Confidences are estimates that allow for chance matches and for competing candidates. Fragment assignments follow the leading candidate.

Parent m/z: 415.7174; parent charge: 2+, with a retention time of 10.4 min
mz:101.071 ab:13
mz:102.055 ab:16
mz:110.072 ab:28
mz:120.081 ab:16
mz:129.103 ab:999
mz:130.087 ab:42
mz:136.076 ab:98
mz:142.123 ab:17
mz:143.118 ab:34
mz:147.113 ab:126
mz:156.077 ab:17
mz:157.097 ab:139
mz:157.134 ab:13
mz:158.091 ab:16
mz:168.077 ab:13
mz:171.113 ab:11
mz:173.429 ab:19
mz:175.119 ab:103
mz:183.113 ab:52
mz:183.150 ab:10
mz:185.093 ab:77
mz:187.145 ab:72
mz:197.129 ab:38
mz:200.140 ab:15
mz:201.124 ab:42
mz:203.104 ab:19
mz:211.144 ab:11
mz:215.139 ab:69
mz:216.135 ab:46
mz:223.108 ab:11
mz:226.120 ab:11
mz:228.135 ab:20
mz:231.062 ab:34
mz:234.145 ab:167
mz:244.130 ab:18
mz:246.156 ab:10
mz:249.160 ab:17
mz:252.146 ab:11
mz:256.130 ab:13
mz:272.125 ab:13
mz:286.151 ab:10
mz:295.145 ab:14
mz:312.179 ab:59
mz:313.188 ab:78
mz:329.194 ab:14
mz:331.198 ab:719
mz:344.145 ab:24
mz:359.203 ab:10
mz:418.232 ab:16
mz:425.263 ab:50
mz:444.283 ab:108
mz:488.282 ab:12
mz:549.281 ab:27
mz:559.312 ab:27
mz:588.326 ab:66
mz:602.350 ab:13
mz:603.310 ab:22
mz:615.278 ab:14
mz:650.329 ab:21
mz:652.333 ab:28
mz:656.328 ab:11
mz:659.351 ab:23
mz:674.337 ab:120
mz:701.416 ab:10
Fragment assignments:
* 129.103 = a2
* 331.198 = y3
* 234.145 = y2
* 157.097 = b2
* 147.113 = y1
* 674.337 = y6
* 444.283 = y4
* 313.188 = y3-H2O
* 185.093 = int. PS
* 216.135 = y2-H2O
* 130.087 = y1-NH3
* 231.062 = int. DD
* 559.312 = y5
* 344.145 = int. DDI
* 244.130 = a3
* 272.125 = b3
* 211.144 = int. IP
* 656.328 = y6-H2O
* 183.150 = int. IP-CO
Proposed sequence: GVDDIPSK
P(correct): 99%
Alternative assignments: n/a
Modifications: none
Chemical formula: C35H59N9O14
Explained intensity: 69%
Cleavages seen: 6 of 7
Specificity: one end was not made by the enzyme

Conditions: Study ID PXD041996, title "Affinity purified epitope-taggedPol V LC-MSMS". The sample under study is from Arabidopsis thaliana. Conditions of this sample: strain: T87 cell line; material: cultured cells; genotype: stably expressing 3xFLAG-10xHis-NRPE1 and GFP; extract: anti-FLAG affinity purified Pol V complex; medium: JPL3 medium. Protein digestion was performed with trypsin. Which instrument and fragmentation? Q Exactive and HCD.